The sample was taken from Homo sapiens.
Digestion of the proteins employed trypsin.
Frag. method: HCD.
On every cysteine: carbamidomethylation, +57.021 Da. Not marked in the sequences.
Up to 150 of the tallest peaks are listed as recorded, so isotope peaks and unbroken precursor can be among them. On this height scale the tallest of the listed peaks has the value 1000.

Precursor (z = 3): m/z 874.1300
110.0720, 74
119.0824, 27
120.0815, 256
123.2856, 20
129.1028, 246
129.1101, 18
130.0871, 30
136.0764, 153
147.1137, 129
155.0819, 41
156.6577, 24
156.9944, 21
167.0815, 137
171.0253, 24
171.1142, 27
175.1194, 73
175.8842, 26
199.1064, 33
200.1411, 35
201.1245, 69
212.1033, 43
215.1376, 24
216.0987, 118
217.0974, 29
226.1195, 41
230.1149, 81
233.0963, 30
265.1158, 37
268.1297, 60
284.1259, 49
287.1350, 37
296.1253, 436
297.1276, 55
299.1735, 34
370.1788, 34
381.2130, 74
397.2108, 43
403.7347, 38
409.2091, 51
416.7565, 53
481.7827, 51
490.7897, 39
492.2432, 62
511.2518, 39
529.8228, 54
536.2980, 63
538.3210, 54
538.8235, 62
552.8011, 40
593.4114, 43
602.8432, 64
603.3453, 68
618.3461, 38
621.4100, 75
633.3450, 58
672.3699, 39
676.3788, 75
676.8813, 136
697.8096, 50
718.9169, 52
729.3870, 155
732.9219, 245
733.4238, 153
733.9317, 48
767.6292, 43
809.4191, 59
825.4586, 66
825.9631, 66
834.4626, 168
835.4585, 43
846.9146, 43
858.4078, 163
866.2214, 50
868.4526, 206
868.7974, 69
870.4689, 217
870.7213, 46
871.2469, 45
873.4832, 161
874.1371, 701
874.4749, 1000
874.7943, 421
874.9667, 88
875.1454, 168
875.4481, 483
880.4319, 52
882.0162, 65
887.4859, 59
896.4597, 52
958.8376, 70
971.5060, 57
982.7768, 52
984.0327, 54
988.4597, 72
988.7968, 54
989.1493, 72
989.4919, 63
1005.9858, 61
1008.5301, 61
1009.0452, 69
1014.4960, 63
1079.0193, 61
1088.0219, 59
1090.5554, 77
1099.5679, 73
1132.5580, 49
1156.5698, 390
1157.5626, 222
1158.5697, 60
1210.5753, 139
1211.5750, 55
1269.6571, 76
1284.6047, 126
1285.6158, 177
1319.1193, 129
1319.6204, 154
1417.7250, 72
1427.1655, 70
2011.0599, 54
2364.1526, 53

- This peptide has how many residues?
  The peptide has 21 residues.

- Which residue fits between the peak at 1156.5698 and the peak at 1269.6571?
  Observed difference: 113.0873. Matching residue: leucine or isoleucine (L/I). Residue mass: 113.0841.

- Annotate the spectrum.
  874.4749 parent 3+ 13C
874.1371 parent 3+
1156.5698 y9
120.0815 imm. F
732.9219 b12 2+
868.4526 parent-NH3 3+
834.4626 b7
858.4078 y6
136.0764 imm. Y
733.4238 b12 2+ 13C
1269.6571 y10
676.3788 b11 2+
110.0720 imm. H
175.1194 y1
603.3453 b10 2+ 13C
825.9631 b14 2+ 13C
825.4586 b14 2+
882.0162 b15 2+
602.8432 b10 2+
536.2980 b4
538.8235 b9 2+ 13C
538.3210 b9 2+
481.7827 b8 2+
733.9317 b12 2+ 13C2
835.4585 b7 13C
299.1735 internal-QGI

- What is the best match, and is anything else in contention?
  RLEHQGIKIEFIGQIELYYDR
Certainty: secure, 99%

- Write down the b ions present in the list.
  b4, b7, b8, b9, b10, b11, b12, b14 and b15.

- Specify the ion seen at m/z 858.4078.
  m/z 858.4078 is y6: the last 6 residues (ELYYDR), charge 1+.

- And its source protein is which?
  Vacuolar protein sorting-associated protein 26B (VPS26B, Q4G0F5), residues 60 to 80.